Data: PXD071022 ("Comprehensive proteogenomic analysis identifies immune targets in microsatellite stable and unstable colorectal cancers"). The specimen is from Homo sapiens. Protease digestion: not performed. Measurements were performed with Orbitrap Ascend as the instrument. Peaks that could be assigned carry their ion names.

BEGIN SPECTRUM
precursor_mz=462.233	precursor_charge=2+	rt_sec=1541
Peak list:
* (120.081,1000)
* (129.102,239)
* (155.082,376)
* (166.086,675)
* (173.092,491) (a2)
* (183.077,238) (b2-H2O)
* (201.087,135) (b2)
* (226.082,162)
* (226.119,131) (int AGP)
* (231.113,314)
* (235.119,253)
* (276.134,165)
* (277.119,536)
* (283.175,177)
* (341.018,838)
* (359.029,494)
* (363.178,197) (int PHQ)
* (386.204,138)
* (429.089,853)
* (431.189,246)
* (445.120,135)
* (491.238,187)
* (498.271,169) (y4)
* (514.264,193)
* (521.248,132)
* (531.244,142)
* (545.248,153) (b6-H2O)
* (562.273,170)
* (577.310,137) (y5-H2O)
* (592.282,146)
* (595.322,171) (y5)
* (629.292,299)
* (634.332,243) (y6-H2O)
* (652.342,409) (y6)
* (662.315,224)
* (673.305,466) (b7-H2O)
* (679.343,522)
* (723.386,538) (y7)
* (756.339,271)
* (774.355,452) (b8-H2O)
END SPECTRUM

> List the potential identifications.
EAAGPHQTL
Posterior probability: 0.99

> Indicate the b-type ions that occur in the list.
b2.

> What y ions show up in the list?
y4, y5, y6 and y7.